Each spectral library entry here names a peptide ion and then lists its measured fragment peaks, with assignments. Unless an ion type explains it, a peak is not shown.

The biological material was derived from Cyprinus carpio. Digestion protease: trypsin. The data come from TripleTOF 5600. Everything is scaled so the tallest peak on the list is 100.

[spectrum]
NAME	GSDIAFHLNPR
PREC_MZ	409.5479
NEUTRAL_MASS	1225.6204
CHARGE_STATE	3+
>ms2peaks
854.46 45 = y7
783.43 60 = y6
636.36 65 = y5
541.79 31 = y9 2+
533.28 9 = y9-NH3 2+
499.30 100 = y4
484.27 26 = y8 2+
427.74 35 = y7 2+
386.22 27 = y3
369.19 14 = y3-NH3
272.17 14 = y2
260.09 9 = b3
251.15 11 = int. HL
229.12 18 = int. DI
223.15 7 = int. HL-CO
201.12 23 = int. DI-CO
127.05 5 = b2-H2O
120.08 11 = imm. F
117.06 13 = a2
110.07 14 = imm. H
Conf.: firm

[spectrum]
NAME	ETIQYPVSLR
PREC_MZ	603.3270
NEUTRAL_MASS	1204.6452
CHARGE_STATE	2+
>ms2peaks
975.55 4 = y8
862.48 44 = y7
845.44 22 = y7-NH3
734.42 79 = y6
717.38 5 = y6-NH3
571.35 100 = y5
472.23 8 = b4
454.23 7 = b4-H2O
375.24 8 = y3
326.17 21 = b3-H2O
213.09 4 = b2-H2O
175.12 5 = y1
136.08 5 = imm. Y
Conf.: firm